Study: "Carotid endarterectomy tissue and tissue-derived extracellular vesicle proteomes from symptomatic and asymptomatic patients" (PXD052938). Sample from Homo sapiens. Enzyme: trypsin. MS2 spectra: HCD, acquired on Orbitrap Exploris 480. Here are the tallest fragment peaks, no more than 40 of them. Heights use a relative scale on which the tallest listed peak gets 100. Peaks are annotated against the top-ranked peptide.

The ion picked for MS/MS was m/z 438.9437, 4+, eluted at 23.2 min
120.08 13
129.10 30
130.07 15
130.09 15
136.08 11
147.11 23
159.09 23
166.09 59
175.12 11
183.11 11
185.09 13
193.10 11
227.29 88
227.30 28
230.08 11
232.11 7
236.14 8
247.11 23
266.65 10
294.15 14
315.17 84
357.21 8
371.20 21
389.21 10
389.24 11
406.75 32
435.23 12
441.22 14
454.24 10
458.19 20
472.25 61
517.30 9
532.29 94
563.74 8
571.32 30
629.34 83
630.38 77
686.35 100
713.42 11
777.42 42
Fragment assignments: imm. F (120.08) | y1-H2O (129.10) | y1-NH3 (130.09) | imm. Y (136.08) | y1 (147.11) | imm. W (159.09) | y2 (294.15) | y3 (441.22) | b8²⁺ (458.19) | b10²⁺ (563.74)
Sequence: NDGHYRGDPNWFM[Oxidation]K (90%)
Molecular formula: C77H105N23O23S; Calculated mass: 1751.7474 Da; Error: -1.0 ppm; Explained intensity: 15%; Cleavages seen: 5 of 13; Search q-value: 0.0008; Source protein: Transgelin (TAGLN, Q01995); Position in protein: 141-154; Species: Homo sapiens; Precursor neutral mass: 1751.746 Da; Order not fixed by the main ion series: N1-D8, P9-N10
Probable second peptide in the scan: RVDTVDPPYPR, 3+, precursor 438.90. Ions: y1 (175.12) | b3 (371.20) | y3 (435.23) | b4 (472.25) | y4 (532.29) | b5 (571.32) | y5 (629.34) | b6 (686.35)